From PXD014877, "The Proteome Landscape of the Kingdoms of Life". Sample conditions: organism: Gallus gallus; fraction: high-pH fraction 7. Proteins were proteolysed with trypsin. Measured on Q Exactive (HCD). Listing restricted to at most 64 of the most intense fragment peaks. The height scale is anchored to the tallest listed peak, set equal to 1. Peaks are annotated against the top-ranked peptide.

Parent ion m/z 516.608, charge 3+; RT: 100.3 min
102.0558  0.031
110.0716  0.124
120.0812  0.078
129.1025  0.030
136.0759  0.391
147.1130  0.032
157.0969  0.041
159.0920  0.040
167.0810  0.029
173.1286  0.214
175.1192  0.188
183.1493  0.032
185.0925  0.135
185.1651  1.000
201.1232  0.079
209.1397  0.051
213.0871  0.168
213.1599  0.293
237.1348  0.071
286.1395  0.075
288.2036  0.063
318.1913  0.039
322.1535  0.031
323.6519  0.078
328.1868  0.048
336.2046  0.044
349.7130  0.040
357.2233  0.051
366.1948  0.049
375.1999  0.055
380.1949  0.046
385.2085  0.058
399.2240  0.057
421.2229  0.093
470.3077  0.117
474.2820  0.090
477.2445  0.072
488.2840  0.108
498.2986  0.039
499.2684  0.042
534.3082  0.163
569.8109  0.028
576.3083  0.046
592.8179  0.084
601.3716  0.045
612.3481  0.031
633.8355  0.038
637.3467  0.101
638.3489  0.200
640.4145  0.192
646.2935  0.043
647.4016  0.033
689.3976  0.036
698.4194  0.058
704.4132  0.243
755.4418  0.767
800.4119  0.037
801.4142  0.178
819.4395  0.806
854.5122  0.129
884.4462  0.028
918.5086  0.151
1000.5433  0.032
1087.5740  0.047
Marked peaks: {"H immonium": 110.0716, "y1-H2O": 129.1025, "Y immonium": 136.0759, "y1": 147.1130, "a2": 173.1286, "b2": 201.1232, "y4": 499.2684, "y11 2+": 592.8179, "y5": 612.3481, "y9": 1000.5433, "y10": 1087.5740}
Leading candidate: SLYPSTSSLLTNHK
How sure: 80%
Precursor neutral mass: 1546.802 Da